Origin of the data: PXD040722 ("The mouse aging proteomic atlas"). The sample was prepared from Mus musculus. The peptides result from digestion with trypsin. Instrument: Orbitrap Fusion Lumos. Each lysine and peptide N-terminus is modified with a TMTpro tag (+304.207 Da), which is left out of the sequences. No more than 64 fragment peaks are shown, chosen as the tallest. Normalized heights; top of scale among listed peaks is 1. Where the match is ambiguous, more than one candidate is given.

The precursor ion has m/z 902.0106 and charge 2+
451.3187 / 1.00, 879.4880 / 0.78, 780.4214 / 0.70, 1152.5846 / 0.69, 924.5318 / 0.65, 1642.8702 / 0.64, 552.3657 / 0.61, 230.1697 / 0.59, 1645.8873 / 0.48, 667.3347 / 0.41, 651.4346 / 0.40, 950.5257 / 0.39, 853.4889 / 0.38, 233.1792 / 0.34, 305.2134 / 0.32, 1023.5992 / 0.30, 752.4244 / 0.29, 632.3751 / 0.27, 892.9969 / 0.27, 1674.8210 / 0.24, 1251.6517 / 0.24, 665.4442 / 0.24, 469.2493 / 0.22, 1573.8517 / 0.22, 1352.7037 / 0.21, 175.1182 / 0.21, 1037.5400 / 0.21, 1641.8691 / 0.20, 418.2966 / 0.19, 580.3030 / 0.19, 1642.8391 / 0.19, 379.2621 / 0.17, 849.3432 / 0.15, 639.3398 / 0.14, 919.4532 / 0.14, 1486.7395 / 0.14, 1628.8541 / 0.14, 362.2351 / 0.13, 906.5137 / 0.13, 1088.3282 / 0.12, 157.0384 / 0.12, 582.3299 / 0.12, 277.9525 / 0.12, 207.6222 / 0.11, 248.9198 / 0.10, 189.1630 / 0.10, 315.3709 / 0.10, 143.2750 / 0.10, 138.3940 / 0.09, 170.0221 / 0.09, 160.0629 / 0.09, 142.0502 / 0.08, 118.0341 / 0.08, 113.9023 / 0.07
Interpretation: GW(diox)SIVASDVTK
Reliability: probable, 90%
Alternatives: none in contention
Calculated mass: 1802.0071 Da; Explained intensity: 56%; Cleavages seen: 9 of 10; Measured neutral mass: 1802.007 Da
Peak identities:
451.3187,y_1
552.3657,y_2
651.4346,y_3
853.4889,y_5
924.5318,y_6
1023.5992,y_7
362.2351,b_1
580.3030,b_2
667.3347,b_3
780.4214,b_4
879.4880,b_5
950.5257,b_6
1152.5846,b_8
1251.6517,b_9
1352.7037,b_10
906.5137,y_6-H2O
639.3398,a_3
752.4244,a_4
892.9969,prec-H2O^2+
305.2134,tag ion